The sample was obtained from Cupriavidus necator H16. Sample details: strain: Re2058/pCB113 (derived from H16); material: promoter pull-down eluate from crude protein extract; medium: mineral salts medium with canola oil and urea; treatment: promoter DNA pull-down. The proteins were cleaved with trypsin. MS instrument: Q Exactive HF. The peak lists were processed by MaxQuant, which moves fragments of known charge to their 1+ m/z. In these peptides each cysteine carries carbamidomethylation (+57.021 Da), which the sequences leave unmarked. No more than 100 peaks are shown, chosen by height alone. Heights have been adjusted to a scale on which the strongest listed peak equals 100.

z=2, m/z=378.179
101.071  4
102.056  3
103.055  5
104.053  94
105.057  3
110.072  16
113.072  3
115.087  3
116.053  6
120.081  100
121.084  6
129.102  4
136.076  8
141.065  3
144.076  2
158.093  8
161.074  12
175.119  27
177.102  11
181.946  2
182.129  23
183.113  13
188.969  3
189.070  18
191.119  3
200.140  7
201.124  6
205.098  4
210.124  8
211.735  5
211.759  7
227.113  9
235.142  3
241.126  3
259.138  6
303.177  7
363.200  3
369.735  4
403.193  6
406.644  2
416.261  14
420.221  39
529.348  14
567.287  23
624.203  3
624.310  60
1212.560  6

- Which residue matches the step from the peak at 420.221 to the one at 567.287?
  The observed gap, 147.066, agrees with the residue mass of phenylalanine (F), 147.068.

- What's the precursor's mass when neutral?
  (m/z − 1.00728) × 2 = 754.343 Da.

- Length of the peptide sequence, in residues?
  7 residues long.

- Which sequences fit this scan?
  MGFGSTR (high, 99%)

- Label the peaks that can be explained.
  m/z 175.119: y1
m/z 363.200: y3
m/z 420.221: y4
m/z 567.287: y5
m/z 624.310: y6
m/z 189.070: b2
m/z 158.093: y1-17
m/z 259.138: y2-17
m/z 403.193: y4-17
m/z 161.074: a2
m/z 177.102: internal GF-28
m/z 205.098: internal GF
m/z 104.053: Imm-M
m/z 120.081: Imm-F
m/z 105.057: Imm-M+i
m/z 121.084: Imm-F+i

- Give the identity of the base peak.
  The peak at m/z 120.081 comes from Imm-F, that is, the immonium ion of phenylalanine.

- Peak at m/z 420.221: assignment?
  The peak at m/z 420.221 belongs to y4, i.e. the last 4 residues (GSTR), charge 1+.

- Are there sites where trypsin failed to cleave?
  Zero missed sites.

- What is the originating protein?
  Small ribosomal subunit protein uS4 (rpsD, Q0K644), residues 106 to 112.